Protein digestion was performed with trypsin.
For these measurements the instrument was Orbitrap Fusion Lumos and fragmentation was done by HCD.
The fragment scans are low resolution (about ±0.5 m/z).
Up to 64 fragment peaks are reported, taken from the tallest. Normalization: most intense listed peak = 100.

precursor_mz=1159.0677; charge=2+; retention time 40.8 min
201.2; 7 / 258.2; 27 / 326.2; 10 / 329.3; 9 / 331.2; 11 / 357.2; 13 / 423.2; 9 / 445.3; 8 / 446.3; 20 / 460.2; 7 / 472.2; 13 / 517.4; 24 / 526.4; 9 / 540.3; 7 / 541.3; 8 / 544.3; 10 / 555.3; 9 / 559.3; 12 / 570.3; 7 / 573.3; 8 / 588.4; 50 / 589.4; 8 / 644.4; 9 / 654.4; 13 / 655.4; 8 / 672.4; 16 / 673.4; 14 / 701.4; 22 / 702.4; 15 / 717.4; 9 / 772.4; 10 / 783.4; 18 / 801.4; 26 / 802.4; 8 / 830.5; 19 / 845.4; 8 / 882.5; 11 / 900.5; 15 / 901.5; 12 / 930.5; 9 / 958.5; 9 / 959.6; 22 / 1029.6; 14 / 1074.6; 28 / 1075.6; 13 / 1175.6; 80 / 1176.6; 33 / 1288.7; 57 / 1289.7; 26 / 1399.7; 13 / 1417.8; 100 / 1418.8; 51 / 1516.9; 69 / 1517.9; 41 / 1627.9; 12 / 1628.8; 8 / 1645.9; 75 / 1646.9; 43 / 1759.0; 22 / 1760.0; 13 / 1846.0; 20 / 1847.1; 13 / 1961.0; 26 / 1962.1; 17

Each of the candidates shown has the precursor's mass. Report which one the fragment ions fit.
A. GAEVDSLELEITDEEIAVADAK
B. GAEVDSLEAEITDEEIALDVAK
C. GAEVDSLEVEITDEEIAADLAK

The answer is GAEVDSLEVEITDEEIAADLAK, option C.

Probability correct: 99%
Ion assignments:
- 201.2: y2-NH3
- 258.2: b3
- 329.3: a4
- 331.2: y3
- 357.2: b4
- 446.3: y4
- 472.2: b5
- 517.4: y5
- 541.3: b6-H2O
- 559.3: b6
- 570.3: y6-H2O
- 588.4: y6
- 589.4: y6 13C
- 644.4: a7
- 654.4: b7-H2O
- 672.4: b7
- 701.4: y7
- 783.4: b8-H2O
- 801.4: b8
- 802.4: b8 13C
- 830.5: y8
- 882.5: b9-H2O
- 900.5: b9
- 959.6: y9
- 1029.6: b10
- 1074.6: y10
- 1075.6: y10 13C
- 1175.6: y11
- 1176.6: y11 13C
- 1288.7: y12
- 1289.7: y12 13C
- 1399.7: y13-H2O
- 1417.8: y13
- 1418.8: y13 13C
- 1516.9: y14
- 1517.9: y14 13C
- 1627.9: y15-H2O
- 1645.9: y15
- 1646.9: y15 13C
- 1759.0: y16
- 1760.0: y16 13C
- 1846.0: y17
- 1847.1: y17 13C
- 1961.0: y18
- 1962.1: y18 13C